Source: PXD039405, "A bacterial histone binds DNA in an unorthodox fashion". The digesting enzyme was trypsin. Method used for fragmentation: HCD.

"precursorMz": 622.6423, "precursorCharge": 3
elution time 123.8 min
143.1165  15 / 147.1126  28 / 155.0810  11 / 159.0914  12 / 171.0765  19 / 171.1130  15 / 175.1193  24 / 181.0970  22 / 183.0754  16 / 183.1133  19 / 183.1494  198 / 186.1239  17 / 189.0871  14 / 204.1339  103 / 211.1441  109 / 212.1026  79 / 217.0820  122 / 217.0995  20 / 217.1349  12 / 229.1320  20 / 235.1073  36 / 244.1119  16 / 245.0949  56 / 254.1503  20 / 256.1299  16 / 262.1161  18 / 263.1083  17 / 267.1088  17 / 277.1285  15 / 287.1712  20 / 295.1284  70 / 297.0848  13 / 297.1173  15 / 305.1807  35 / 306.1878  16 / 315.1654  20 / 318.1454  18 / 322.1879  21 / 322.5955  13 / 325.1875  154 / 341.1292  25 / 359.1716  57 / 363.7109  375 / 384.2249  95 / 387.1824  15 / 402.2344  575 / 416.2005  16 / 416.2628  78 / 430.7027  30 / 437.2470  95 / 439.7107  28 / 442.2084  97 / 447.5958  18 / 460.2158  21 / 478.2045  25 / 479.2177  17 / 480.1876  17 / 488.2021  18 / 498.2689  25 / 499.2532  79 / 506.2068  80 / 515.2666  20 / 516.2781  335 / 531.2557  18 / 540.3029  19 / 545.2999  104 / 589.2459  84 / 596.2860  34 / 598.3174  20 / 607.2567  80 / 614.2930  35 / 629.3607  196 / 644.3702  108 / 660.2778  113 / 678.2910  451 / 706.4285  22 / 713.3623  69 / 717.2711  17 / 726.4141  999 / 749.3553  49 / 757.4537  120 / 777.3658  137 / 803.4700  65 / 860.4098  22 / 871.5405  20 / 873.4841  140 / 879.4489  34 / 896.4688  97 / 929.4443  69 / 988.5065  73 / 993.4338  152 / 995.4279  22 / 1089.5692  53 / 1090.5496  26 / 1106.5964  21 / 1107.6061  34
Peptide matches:
* M(+15.99)PNFTAVTDFPLNPTGK (prob. 0.99)
Modifications: oxidation on M1 | Formula: C84H128N20O26S | Monoisotopic mass: 1864.9029 Da | Mass error: +1.1 ppm | Intensity explained: 76% | Backbone bonds with an ion: 14 of 16 | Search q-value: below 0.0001 | Species: Bdellovibrio bacteriovorus
Peak identities:
m/z 143.12: internal AV-CO
m/z 147.11: y1
m/z 171.11: internal AV
m/z 181.10: b2-CH4SO
m/z 183.15: internal PL-CO
m/z 186.12: y2-H2O
m/z 189.09: internal TD-CO
m/z 204.13: y2
m/z 211.14: internal PL
m/z 212.10: internal PN
m/z 217.08: internal TD
m/z 217.10: a2
m/z 245.09: b2
m/z 256.13: internal PTG
m/z 262.12: internal NF
m/z 287.17: y3-H2O
m/z 305.18: y3
m/z 325.19: internal PLN
m/z 341.13: b3-H2O
m/z 359.17: internal PNF
m/z 363.71: y7^2
m/z 384.22: y4-H2O
m/z 402.23: y4
m/z 437.25: y8^2
m/z 442.21: b4-CH4SO
m/z 460.22: internal PNFT
m/z 498.27: y5-H2O
m/z 499.25: y5-NH3
m/z 506.21: b4
m/z 516.28: y5
m/z 531.26: internal PNFTA
m/z 589.25: b5-H2O
m/z 607.26: b5
m/z 614.29: b6-CH4SO
m/z 629.36: y6
m/z 660.28: b6-H2O
m/z 678.29: b6
m/z 713.36: b7-CH4SO
m/z 726.41: y7
m/z 777.37: b7
m/z 873.48: y8
m/z 988.51: y9
m/z 993.43: b9
Likely co-fragmented peptide: LAHIEQFGPILVEGLAR, charge 3, m/z 621.69; its peaks: y1 175.12, b3 322.19, y4 416.26, y5 545.30, y6 644.37, y7 757.45, b10 1106.60